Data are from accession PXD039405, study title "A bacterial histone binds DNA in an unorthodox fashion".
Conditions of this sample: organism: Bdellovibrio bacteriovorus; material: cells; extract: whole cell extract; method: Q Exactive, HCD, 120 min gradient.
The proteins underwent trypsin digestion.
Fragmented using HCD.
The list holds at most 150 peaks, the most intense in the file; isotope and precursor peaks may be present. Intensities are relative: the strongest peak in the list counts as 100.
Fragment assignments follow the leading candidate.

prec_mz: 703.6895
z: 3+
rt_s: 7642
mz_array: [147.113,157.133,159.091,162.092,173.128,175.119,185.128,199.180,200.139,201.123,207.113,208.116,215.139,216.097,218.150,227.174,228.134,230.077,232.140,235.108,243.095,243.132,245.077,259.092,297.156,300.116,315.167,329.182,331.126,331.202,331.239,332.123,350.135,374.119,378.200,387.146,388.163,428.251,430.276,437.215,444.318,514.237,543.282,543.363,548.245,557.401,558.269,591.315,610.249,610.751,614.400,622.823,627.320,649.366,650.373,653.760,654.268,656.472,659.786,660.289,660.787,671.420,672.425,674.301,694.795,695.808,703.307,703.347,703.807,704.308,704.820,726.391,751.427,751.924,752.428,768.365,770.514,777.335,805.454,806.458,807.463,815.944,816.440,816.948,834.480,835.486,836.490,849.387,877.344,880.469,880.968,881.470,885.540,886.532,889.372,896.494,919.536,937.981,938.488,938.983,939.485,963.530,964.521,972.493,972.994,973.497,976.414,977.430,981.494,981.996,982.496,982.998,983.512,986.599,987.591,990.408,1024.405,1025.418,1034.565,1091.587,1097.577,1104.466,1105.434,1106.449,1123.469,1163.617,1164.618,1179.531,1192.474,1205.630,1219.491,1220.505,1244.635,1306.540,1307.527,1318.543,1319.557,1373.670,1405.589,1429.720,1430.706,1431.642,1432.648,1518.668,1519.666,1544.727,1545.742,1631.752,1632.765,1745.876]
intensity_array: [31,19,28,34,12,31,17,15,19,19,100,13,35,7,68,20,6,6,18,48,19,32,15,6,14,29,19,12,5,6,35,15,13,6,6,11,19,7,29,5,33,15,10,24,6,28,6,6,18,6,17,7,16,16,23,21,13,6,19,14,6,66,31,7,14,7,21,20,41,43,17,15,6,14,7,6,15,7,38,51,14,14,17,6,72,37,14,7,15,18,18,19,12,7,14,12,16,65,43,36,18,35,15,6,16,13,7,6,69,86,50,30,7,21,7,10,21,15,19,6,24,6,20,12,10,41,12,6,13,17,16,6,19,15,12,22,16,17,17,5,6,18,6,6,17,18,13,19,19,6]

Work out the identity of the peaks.
y1 = 147.11, y2 = 218.15, y4 = 444.32, y5 = 557.40, y6 = 656.47, y7 = 770.51, y8 = 885.54, y13²⁺ = 751.43, y14²⁺ = 815.94, y15²⁺ = 880.47, y16²⁺ = 937.98, y17²⁺ = 981.49, b2 = 235.11, b3 = 350.14, b8 = 1024.41, b9 = 1123.47, y2-H2O = 200.14, y2-NH3 = 201.12, y17-H2O²⁺ = 972.49, b3-H2O = 332.12, b7-H2O = 877.34, a2 = 207.11, internal-TDN = 331.13, internal-DEE = 374.12, a2 M+1 = 208.12, y14²⁺ M+1 = 816.44, y14²⁺ M+2 = 816.95, y15²⁺ M+1 = 880.97, y15²⁺ M+2 = 881.47, y16²⁺ M+1 = 938.49, y16²⁺ M+2 = 938.98, y16²⁺ M+3 = 939.49, y17²⁺ M+1 = 982.00, y17²⁺ M+2 = 982.50, y17²⁺ M+3 = 983.00

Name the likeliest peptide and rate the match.
FSDEEMREVTDNVLLIAK [high, 99%]
Apparently also in the isolation window: VSQLYLTVNQEYGALVVGR (3+), giving y1 = 175.12, y2 = 232.14, b3 = 315.17, b4 = 428.25, y4 = 430.28, y5 = 543.36, b5 = 591.32, y6 = 614.40, y7 = 671.42, y8 = 834.48, y9 = 963.53, y10 = 1091.59, y11 = 1205.63